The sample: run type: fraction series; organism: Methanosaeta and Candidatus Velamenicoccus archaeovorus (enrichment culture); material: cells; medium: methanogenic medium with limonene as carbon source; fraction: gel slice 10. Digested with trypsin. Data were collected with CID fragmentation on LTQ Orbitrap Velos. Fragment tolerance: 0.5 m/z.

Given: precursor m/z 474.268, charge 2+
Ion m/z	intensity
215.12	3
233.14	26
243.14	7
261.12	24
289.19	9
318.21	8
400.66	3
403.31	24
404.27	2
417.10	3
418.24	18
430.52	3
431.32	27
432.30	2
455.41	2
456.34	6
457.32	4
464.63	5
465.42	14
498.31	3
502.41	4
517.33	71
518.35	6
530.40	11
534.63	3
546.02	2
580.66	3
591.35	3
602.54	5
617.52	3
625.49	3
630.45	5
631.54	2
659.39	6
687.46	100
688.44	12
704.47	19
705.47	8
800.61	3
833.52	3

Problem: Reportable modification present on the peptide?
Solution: No, none.

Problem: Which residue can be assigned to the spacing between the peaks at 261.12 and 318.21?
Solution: Subtraction gives 57.09, which matches the residue mass of glycine (G) (57.02).

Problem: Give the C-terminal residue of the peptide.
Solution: That is arginine (R).

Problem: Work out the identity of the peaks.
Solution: y3+ +GGR = 289.19 | y4+ +E = 418.24 | y5+ +V = 517.33 | y6+ +I = 630.45 | y7+ +G = 687.46 | y8+ +L = 800.61 | b2+ +FL = 261.12 | b3+ +G = 318.21 | b4+ +I = 431.32 | b5+ +V = 530.40 | b6+ +E = 659.39 | y2-NH3+ = 215.12 | b2-H2O+ = 243.14 | a2+ = 233.14 | a4+ = 403.31 | a5+ = 502.41 | p-H2O++ = 465.42 | b4+ 13C = 432.30 | y5+ 13C = 518.35 | y6+ 13C = 631.54 | y7+ 13C = 688.44

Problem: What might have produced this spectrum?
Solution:
#1 FLGIVEGGR | firm

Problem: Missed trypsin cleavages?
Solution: There are none.

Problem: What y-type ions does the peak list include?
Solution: y3, y4, y5, y6, y7 and y8.